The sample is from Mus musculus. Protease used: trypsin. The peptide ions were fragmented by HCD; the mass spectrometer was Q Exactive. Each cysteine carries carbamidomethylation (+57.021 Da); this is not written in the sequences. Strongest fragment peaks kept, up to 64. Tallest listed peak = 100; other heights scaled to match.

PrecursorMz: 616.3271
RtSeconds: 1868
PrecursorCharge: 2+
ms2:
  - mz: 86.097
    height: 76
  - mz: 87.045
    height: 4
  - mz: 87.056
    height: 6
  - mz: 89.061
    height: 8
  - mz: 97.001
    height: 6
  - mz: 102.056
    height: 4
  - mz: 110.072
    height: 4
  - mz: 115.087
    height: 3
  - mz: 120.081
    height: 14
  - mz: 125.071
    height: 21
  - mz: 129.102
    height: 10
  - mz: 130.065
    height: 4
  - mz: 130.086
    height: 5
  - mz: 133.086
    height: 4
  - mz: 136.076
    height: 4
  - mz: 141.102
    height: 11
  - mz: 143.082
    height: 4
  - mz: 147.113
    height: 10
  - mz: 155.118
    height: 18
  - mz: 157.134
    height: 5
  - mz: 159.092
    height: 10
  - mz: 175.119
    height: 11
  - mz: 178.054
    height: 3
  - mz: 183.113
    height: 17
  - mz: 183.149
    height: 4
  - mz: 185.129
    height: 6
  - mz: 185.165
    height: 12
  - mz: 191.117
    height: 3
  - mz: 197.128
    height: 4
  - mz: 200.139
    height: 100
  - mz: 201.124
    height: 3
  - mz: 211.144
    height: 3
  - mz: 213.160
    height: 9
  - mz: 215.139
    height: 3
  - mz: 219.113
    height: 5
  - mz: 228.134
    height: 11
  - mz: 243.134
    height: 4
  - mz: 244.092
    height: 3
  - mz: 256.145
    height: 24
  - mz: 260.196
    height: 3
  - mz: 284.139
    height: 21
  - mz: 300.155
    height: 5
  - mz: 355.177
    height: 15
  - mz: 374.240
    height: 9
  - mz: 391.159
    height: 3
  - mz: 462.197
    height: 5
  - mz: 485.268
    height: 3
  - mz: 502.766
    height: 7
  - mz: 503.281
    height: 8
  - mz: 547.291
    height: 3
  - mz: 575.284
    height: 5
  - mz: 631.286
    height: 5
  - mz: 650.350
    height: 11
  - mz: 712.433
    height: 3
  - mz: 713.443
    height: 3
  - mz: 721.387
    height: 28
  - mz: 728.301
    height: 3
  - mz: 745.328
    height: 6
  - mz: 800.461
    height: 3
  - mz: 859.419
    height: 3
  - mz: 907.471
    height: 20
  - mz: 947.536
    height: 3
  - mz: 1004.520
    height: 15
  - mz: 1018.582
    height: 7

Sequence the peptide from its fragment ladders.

Precursor at m/z 616.3271 and 2+, hence neutral mass 1230.640 Da.

With water plus a proton (19.018) as the starting point, the y ladder from the C-terminus reads:
y1 147.113: +128.095 = K
y2 260.196: +113.083 = L/I
y3 374.240: +114.044 = N
y4 503.281: +129.041 = E
y5 650.350: +147.069 = F
y6 721.387: +71.037 = A
y7 907.471: +186.084 = W
y8 1004.520: +97.049 = P
MH+ exceeds the last y ion by 227.13, corresponding to a gap consistent with A + R, or L/I + N, or Q + V

These steps get as far as {227.13}PWAFENLK, leaving the gaps open. L is written for L/I.

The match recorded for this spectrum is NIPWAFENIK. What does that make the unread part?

NI accounts for the 227.13 gap (calc. 227.127).
Its calculated mass is 1230.640 Da, and the precursor gives 1230.640.

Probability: 0.99
Interpreted peaks:
ion	m/z
a2	200.139
imm(L/I)	86.097
y6	721.387
int PW-CO	256.145
int PW	284.139
y7	907.471
y8	1004.520
int PWA	355.177
imm(F)	120.081
y5	650.350
b2	228.134
imm(W)	159.092
y1	147.113
y1-H2O	129.102
y3	374.240
y4	503.281
y8++	502.766
int PWAFEN	745.328
a1	87.056
int PWAFE	631.286
int AF	219.113
y1-NH3	130.086
int AFEN	462.197
int IP-CO	183.149
imm(E)	102.056
y2	260.196
int FEN	391.159
y4-H2O	485.268
int AF-CO	191.117
int IP	211.144
int EN	244.092